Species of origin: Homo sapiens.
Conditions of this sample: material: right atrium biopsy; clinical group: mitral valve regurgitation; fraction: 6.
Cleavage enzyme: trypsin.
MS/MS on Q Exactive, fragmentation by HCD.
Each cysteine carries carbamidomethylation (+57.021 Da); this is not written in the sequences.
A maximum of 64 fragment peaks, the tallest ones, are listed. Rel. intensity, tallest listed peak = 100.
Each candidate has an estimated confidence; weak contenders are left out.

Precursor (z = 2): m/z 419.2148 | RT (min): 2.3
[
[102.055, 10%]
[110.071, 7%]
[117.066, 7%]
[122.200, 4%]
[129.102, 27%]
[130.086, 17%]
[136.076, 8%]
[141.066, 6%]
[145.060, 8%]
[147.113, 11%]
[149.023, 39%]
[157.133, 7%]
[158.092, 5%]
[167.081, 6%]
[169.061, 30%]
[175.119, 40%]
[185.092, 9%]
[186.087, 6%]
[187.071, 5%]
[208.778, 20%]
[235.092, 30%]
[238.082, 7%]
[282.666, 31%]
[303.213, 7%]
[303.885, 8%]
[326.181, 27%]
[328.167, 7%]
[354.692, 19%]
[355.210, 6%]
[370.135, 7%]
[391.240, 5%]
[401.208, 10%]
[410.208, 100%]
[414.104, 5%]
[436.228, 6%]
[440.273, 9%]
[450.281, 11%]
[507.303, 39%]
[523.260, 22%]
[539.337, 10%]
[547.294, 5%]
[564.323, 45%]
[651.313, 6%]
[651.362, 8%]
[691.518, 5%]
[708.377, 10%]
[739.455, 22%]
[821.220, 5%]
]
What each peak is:
410.208: precursor-H2O²⁺
564.323: y_5
507.303: y_4
282.666: y_5²⁺
169.061: b_2-H2O
129.102: y_1-H2O
326.181: y_6²⁺
354.692: y_7²⁺
130.086: y_1-NH3
147.113: y_1
450.281: y_3
708.377: y_7
102.055: a_1
145.060: int GS
651.362: y_6
117.066: int GS-CO
303.213: y_2
370.135: b_5-H2O
187.071: b_2
547.294: y_5-NH3
Assignment: EGSGGFRK (99%)
PTMs: none | Calculated mass: 836.4141 Da | Precursor error: +1.2 ppm | Share of listed intensity explained: 57% | Bond coverage: 7 of 7 | Source protein: Translin-associated protein X (TSNAX, Q99598) | Taxon: Homo sapiens | Measured neutral mass: 836.415 Da | Residues the ladder does not order: none